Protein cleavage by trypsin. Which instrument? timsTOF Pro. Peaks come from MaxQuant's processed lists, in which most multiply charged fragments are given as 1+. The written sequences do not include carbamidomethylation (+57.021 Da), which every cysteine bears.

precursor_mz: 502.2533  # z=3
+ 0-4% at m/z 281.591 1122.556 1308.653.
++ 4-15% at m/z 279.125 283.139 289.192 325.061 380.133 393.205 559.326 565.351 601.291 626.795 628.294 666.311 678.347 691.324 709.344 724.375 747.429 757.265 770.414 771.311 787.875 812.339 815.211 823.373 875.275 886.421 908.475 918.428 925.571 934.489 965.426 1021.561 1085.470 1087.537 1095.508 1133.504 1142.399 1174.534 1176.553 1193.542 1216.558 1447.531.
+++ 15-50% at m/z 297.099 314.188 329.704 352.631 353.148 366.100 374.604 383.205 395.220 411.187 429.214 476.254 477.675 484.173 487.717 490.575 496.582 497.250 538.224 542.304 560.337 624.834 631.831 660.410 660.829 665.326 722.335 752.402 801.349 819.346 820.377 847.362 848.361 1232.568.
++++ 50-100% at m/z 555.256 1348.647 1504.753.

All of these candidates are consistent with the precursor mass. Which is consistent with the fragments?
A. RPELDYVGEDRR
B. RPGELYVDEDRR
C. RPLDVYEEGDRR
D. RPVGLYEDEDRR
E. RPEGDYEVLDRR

The answer is E.

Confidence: almost certain, 99%
Fragment annotation:
mz,ion
314.19,y2-NH3
329.70,y5++
383.21,b3
429.21,y3-NH3
496.58,prec-NH3+++
538.22,b5-NH3
542.30,y4-NH3
555.26,b5
559.33,y4
666.31,y11-NH3++
770.41,y6-NH3
847.36,b7
1122.56,y9
1174.53,b10
1348.65,y11
1504.75,prec